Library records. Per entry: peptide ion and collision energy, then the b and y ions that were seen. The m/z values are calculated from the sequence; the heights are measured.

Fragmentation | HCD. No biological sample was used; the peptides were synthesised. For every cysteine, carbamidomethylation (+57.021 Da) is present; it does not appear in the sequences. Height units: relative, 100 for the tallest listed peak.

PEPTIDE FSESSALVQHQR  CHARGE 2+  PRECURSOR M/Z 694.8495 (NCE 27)
175.119=16 <y1>
235.108=25 <b2>
303.178=33 <y2>
364.150=10 <b3>
390.727=2 <y6^2>
426.246=6 <y7^2>
440.236=50 <y3>
451.182=11 <b4>
469.762=11 <y8^2>
513.278=41 <y9^2>
538.214=5 <b5>
568.295=86 <y4>
577.799=71 <y10^2>
609.251=12 <b6>
621.315=63 <y11^2>
667.363=100 <y5>
722.336=14 <b7>
780.448=74 <y6>
821.404=9 <b8>
851.485=63 <y7>
938.517=60 <y8>
949.463=5 <b9>
1025.549=65 <y9>
1086.521=13 <b10>
1154.591=29 <y10>
1214.580=10 <b11>
1241.623=9 <y11>

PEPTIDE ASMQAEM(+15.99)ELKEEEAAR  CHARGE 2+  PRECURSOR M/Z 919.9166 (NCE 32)
175.119=27 <y1>
317.193=20 <y3>
418.175=25 <b4>
446.236=31 <y4>
489.213=25 <b5>
575.278=28 <y5>
704.321=100 <y6>
775.362=25 <y13^2>
832.416=73 <y7>
945.500=78 <y8>
1074.543=90 <y9>
1221.578=27 <y10>

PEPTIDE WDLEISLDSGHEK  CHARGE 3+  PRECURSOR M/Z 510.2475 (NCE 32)
147.113=9 <y1>
207.111=1 <y3^2>
235.622=1 <y4^2>
276.155=6 <y2>
279.138=11 <y5^2>
302.114=20 <b2>
336.651=8 <y6^2>
393.193=9 <y7^2>
413.214=10 <y3>
415.198=8 <b3>
436.709=10 <y8^2>
470.236=15 <y4>
493.251=8 <y9^2>
544.240=12 <b4>
557.268=50 <y5>
557.772=4 <y10^2>
614.314=3 <y11^2>
657.324=4 <b5>
671.828=4 <y12^2>
672.295=100 <y6>
744.356=2 <b6>
785.379=33 <y7>
872.411=62 <y8>
985.495=19 <y9>
1114.537=7 <y10>

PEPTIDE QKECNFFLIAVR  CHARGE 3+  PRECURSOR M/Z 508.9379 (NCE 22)
175.119=3 <y1>
229.658=11 <y4^2>
257.161=1 <b2>
274.187=8 <y2>
286.200=10 <y5^2>
330.642=2 <b5^2>
345.224=46 <y3>
359.734=9 <y6^2>
386.203=1 <b3>
404.176=19 <b6^2>
433.268=2 <y7^2>
458.309=100 <y4>
477.711=20 <b7^2>
490.290=1 <y8^2>
534.253=13 <b8^2>
546.234=1 <b4>
571.393=100 <y5>
590.795=3 <b9^2>
626.313=1 <b10^2>
634.826=1 <y10^2>
660.277=4 <b5>
698.874=2 <y11^2>
718.461=39 <y6>
807.345=11 <b6>
865.529=2 <y7>
954.414=7 <b7>
1067.498=5 <b8>